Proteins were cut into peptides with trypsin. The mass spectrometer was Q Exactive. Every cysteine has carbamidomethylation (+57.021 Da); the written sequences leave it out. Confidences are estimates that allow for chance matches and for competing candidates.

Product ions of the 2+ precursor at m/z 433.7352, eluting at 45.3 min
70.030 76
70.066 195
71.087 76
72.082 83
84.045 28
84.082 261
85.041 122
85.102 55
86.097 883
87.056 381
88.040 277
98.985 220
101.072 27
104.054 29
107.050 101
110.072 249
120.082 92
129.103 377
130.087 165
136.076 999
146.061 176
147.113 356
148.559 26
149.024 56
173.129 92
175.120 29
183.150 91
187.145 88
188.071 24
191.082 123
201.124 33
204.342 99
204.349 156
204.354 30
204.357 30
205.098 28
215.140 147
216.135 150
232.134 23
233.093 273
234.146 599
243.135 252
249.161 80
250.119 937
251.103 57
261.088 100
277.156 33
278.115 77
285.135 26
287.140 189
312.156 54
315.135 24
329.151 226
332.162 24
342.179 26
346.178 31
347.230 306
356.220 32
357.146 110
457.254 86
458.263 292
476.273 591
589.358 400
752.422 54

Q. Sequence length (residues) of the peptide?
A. The peptide has 7 residues.

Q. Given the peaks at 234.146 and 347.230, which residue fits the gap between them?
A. Here the gap is 113.084, a match for leucine or isoleucine (L/I) with its residue mass of 113.084.

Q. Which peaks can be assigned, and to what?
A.
y1 147.11
y2 234.15
y3 347.23
y4 476.27
y5 589.36
y6 752.42
b2 278.12
y1-H2O 129.10
y1-NH3 130.09
y2-H2O 216.14
y4-H2O 458.26
b2-NH3 261.09
a1 87.06
a2 250.12
int. LS-CO 173.13
int. LS 201.12
int. IE-CO 215.14
int. IE 243.14
int. YI-CO 249.16
int. YI 277.16
int. IEL 356.22
immonium E-H2O 84.05
immonium K-NH3 84.08
immonium L/I 86.10
immonium Y 136.08

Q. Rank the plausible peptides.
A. NYIELSK
Estimated confidence: very strong, 99%

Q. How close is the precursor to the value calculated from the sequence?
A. The deviation from the calculated m/z of 433.7345 is +1.5 ppm.

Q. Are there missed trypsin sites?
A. None.